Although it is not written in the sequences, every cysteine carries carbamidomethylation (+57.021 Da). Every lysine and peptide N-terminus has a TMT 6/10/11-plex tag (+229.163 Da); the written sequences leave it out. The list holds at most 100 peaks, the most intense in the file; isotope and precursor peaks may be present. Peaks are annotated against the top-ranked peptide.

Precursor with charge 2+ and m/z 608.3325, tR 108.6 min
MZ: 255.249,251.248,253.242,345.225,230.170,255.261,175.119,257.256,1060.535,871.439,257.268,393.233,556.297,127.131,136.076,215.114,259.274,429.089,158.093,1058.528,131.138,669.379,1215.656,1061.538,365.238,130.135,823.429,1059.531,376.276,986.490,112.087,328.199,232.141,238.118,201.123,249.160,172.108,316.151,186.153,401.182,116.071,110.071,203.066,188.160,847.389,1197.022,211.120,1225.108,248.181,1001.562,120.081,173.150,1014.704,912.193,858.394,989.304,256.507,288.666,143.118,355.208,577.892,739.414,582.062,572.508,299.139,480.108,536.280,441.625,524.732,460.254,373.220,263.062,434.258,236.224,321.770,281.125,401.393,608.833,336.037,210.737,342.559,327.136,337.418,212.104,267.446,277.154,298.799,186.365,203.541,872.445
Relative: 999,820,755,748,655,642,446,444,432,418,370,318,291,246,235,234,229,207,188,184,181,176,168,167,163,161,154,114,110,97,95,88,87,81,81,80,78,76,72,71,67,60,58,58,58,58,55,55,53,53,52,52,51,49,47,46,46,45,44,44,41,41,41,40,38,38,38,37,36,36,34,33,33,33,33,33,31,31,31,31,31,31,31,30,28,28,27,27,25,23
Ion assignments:
175.119  y1
232.141  y2
345.225  y3
460.254  y4
823.429  y7
393.233  b1
556.297  b2
669.379  b3
871.439  b5
158.093  y1-NH3
215.114  y2-NH3
328.199  y3-NH3
365.238  a1
1215.656  p
316.151  internal-LSD
112.087  R-NH3 immonium
136.076  Y immonium
230.170  intact tag
127.131  tag reporter
130.135  tag reporter
131.138  tag reporter
872.445  b5+i
Match: YYLSDLGR (very strong, 99%)
Molecular formula: C53[13C]4H87N12[15N]O16
Error: +0.5 ppm
Share of listed intensity explained: 39%
Bond coverage: 7 of 7
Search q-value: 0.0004
Source protein: Guanine nucleotide-binding protein subunit alpha (A0A3Q2CQ26)
Location: 159-166
Taxon: Cyprinodon variegatus
Order not fixed by the main ion series: none

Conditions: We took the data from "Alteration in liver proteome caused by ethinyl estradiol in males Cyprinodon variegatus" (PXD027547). The sample under study is from Cyprinodon variegatus. Sample conditions: run type: fraction series; material: liver; sex: male; TMT mix: 5 ethinyl estradiol 100 ng/L pools and 5 solvent control (DMSO) pools; time: 7 days exposure. The digest was prepared with trypsin. For these measurements the instrument was LTQ Orbitrap Elite.